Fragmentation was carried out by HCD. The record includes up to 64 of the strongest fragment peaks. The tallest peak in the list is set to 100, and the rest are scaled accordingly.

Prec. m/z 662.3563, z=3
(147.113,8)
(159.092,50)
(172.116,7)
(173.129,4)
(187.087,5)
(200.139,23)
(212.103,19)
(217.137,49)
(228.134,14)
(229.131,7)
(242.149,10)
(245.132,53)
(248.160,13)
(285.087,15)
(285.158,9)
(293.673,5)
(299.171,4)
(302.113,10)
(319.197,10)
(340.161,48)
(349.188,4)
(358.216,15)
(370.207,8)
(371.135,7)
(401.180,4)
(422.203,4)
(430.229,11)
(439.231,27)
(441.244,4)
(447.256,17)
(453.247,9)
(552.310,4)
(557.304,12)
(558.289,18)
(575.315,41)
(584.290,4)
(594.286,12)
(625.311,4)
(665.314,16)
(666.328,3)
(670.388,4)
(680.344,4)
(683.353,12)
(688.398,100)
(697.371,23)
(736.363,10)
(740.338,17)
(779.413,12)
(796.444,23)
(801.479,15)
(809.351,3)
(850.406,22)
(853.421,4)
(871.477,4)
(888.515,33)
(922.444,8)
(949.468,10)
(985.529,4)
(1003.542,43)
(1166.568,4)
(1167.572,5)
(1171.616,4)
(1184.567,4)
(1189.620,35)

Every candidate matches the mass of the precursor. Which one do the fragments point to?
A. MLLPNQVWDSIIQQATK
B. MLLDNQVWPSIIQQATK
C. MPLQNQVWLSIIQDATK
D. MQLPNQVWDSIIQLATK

A = MLLPNQVWDSIIQQATK.

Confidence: high, 99%
Annotated peaks: y1 = 147.113 | y2 = 248.160 | y3 = 319.197 | y4 = 447.256 | y5 = 575.315 | y6 = 688.398 | y7 = 801.479 | y8 = 888.515 | y9 = 1003.542 | y10 = 1189.620 | b2 = 245.132 | b3 = 358.216 | b6 = 697.371 | b7 = 796.444 | b10 = 1184.567 | y4-NH3 = 430.229 | y5-H2O = 557.304 | y5-NH3 = 558.289 | y6-H2O = 670.388 | y9-H2O = 985.529 | y10-H2O = 1171.616 | b6-NH3 = 680.344 | b7-NH3 = 779.413 | b10-H2O = 1166.568 | a2 = 217.137 | internal-PN = 212.103 | internal-IQ = 242.149 | internal-WD = 302.113 | internal-PNQ = 340.161 | internal-IQQ = 370.207 | internal-VWD = 401.180 | internal-PNQV = 439.231 | internal-IQQA = 441.244 | internal-LPNQ = 453.247 | internal-PNQVW = 625.311 | internal-PNQVWD = 740.338 | imm W = 159.092 | b10-H2O M+1 = 1167.572
Probably co-isolated: NLASSFVNGFVNAAFGQDK, 3+, precursor 662.66. Ions: b2 = 228.134 | b3 = 299.171 | y5 = 594.286 | y7 = 736.363 | y8 = 850.406 | y9 = 949.468